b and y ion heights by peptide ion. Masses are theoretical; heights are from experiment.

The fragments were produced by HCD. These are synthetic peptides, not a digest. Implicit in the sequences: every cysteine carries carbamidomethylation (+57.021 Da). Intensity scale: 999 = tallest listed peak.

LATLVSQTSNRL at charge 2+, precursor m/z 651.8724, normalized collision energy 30
1189.654 <30> <y11>
1118.616 <120> <y10>
1017.569 <130> <y9>
904.485 <509> <y8>
805.416 <999> <y7>
718.384 <170> <y6>
590.326 <200> <y5>
586.325 <40> <b11++>
559.812 <20> <y10++>
509.288 <10> <y9++>
498.329 <60> <b5>
489.278 <120> <y4>
452.746 <30> <y8++>
402.246 <40> <y3>
399.260 <140> <b4>
288.203 <20> <y2>
286.176 <340> <b3>
185.128 <190> <b2>

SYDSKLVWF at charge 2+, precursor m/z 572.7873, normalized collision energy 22
979.488 <569> <b8>
894.472 <999> <y7>
793.409 <799> <b7>
779.445 <180> <y6>
694.341 <80> <b6>
692.413 <30> <y5>
581.257 <40> <b5>
529.271 <30> <y8++>
490.248 <180> <b8++>
451.234 <20> <y3>
366.130 <100> <b3>
352.166 <500> <y2>
251.103 <400> <b2>
166.086 <619> <y1>

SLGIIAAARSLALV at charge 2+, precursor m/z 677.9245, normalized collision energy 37
1237.763 <20> <b13>
1154.726 <240> <y12>
1124.679 <210> <b12>
1097.704 <80> <y11>
1053.641 <60> <b11>
984.620 <799> <y10>
940.557 <50> <b10>
871.536 <759> <y9>
853.525 <60> <b9>
800.499 <310> <y8>
729.462 <150> <y7>
658.425 <60> <y6>
484.313 <30> <b5>
371.229 <230> <b4>
258.145 <999> <b3>
231.170 <140> <y2>
201.123 <450> <b2>
118.086 <40> <y1>

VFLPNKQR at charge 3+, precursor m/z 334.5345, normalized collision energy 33
755.452 <10> <y6>
642.368 <999> <y5>
545.315 <460> <y4>
431.272 <200> <y3>
414.242 <40> <b7++>
378.230 <50> <y6++>
321.688 <460> <y5++>
303.178 <100> <y2>
273.161 <40> <y4++>
247.144 <30> <b2>
175.119 <210> <y1>

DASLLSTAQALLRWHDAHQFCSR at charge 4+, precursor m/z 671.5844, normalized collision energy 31
1149.071 <49> <y19++>
1092.529 <207> <y18++>
1049.013 <97> <y17++>
998.490 <146> <y16++>
962.971 <183> <y15++>
925.481 <219> <b17++>
905.405 <146> <y7>
898.942 <256> <y14++>
887.447 <97> <b9>
863.423 <292> <y13++>
833.089 <134> <y21+++>
806.881 <110> <y12++>
804.078 <122> <y20+++>
766.383 <560> <y19+++>
759.388 <49> <b8>
750.339 <85> <y11++>
728.689 <999> <y18+++>
699.678 <280> <y17+++>
697.309 <158> <y5>
665.995 <231> <y16+++>
642.316 <49> <y15+++>
587.304 <158> <b6>
575.951 <73> <y13+++>
569.250 <49> <y4>
510.719 <49> <y8++>
500.271 <49> <b5>
453.206 <134> <y7++>
417.687 <97> <y6++>
387.187 <158> <b4>
274.103 <268> <b3>
187.071 <244> <b2>
175.119 <73> <y1>

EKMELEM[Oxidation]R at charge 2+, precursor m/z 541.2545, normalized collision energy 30
824.364 <999> <y6>
760.355 <719> <b6>
693.324 <509> <y5>
564.281 <350> <y4>
518.228 <30> <b4>
476.733 <280> <y7++>
451.197 <250> <y3>
412.686 <30> <y6++>
389.185 <190> <b3>
322.154 <200> <y2>
175.119 <70> <y1>

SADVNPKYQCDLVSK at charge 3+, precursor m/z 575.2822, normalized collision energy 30
1237.625 <130> <y10>
1140.572 <30> <y9>
1012.477 <330> <y8>
849.413 <120> <y7>
818.904 <130> <y14++>
783.385 <939> <y13++>
725.872 <270> <y12++>
721.355 <110> <y6>
676.337 <559> <y11++>
619.316 <999> <y10++>
570.790 <200> <y9++>
561.324 <40> <y5>
446.297 <100> <y4>
373.172 <90> <b4>
333.213 <110> <y3>
274.103 <639> <b3>
234.145 <430> <y2>
159.076 <649> <b2>
147.113 <120> <y1>

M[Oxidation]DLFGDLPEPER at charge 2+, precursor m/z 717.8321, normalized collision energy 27
1287.622 <50> <y11>
1172.595 <190> <y10>
1059.510 <999> <y9>
1034.450 <30> <b9>
912.442 <919> <y8>
855.421 <140> <y7>
808.355 <110> <b7>
740.394 <430> <y6>
695.271 <120> <b6>
627.310 <829> <y5>
580.244 <30> <b5>
530.257 <50> <y4>
523.222 <110> <b4>
401.214 <270> <y3>
376.154 <899> <b3>
263.070 <559> <b2>
175.119 <50> <y1>

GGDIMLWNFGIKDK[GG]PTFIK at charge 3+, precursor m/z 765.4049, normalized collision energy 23
1260.731 <20> <y10>
1090.582 <20> <y17++>
1074.551 <10> <b18++>
1033.069 <40> <y16++>
976.527 <929> <y15++>
911.007 <779> <y14++>
887.408 <10> <b8>
854.464 <999> <y13++>
773.365 <70> <b7>
761.425 <340> <y12++>
704.403 <80> <y11++>
630.869 <70> <y10++>
605.366 <20> <y5>
602.358 <10> <y9++>
587.286 <210> <b6>
545.816 <30> <y8++>
474.202 <220> <b5>
343.161 <260> <b4>
230.077 <130> <b3>
147.113 <20> <y1>
115.050 <10> <b2>

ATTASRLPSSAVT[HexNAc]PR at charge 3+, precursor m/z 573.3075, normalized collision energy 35
1142.616 <280> <b12>
1043.548 <440> <b11>
972.511 <80> <b10>
885.479 <80> <b9>
823.939 <70> <y14++>
773.415 <999> <y13++>
722.891 <559> <y12++>
701.394 <460> <b7>
687.373 <250> <y11++>
588.310 <549> <b6>
522.278 <100> <b11++>
345.177 <100> <b4>
274.140 <60> <b3>
272.172 <709> <y2>
175.119 <440> <y1>
173.092 <609> <b2>